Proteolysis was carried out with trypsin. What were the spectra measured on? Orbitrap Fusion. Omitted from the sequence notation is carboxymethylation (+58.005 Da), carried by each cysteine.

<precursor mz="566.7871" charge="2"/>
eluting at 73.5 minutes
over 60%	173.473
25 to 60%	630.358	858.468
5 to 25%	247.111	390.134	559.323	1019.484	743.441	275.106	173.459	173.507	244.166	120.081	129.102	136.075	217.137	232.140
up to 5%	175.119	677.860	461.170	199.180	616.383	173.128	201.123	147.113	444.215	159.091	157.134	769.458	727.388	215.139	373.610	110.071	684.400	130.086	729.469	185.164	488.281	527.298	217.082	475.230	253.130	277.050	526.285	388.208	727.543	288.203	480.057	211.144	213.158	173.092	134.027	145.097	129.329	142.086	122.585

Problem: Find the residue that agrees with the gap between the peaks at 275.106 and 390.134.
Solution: They sit 115.028 apart, and that matches aspartate (D) (residue mass 115.027).

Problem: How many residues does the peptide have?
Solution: 10 residues in total.

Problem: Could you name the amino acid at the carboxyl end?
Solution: Arginine (R)

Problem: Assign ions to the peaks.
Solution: 175.119 y1, 247.111 a2, 275.106 b2, 390.134 b3, 461.170 internal CDIA, 488.281 y4, 559.323 y5, 630.358 y6, 743.441 y7, 858.468 y8, 1019.484 y9

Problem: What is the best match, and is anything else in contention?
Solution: ICDIAAELAR
Reliability: 99%

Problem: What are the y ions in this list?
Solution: y1, y4, y5, y6, y7, y8 and y9.

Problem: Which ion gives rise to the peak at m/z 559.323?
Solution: The signal at m/z 559.323 corresponds to y5, namely the last 5 residues (AELAR), charge 1+.

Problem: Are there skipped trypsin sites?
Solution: Missed cleavages: none.

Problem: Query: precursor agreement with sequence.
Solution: +0.2 ppm, based on a calculated m/z of 566.7870.